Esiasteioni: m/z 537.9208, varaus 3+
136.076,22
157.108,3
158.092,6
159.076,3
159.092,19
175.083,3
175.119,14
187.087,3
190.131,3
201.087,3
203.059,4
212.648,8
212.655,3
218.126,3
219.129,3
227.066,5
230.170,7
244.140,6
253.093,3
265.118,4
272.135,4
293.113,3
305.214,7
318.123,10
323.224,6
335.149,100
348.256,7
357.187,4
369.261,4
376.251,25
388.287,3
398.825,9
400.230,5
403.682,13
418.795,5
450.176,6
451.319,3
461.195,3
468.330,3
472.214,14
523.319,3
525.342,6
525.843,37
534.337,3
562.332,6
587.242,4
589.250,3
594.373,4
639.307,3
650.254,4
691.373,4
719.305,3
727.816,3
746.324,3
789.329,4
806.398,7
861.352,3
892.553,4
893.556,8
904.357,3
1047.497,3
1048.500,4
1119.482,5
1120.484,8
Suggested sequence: [TMTpro]-AWEDAERDC[Carbamidomethyl]R [secure]
Chemical formula: C60[13C]7H103N19[15N]2O23S; Error: -1.6 ppm; Share of listed intensity explained: 56%
Assignments: y_1-H2O (157.108); y_1-NH3 (158.092); imm. W (159.092); y_1 (175.119); int(AE) (201.087); int(RD-CO) (244.140); int(RD) (272.135); whole tag (305.214); y_2-NH3 (318.123); y_2 (335.149); a_1 (348.256); int(AER) (357.187); b_1 (376.251); y_6²⁺ (403.682); y_3 (450.176); y_7²⁺ (461.195); int(DAER) (472.214); a_2 (534.337); b_2 (562.332); y_4-NH3 (589.250); b_8²⁺ (639.307); b_3 (691.373); y_6-NH3 (789.329); b_4 (806.398); y_7-NH3 (904.357)

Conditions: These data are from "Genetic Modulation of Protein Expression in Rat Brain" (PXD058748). Taxon: Rattus norvegicus. Sample details: material: whole brain. Protein digestion was performed with trypsin. Instrument: Orbitrap Fusion; fragmentation: HCD.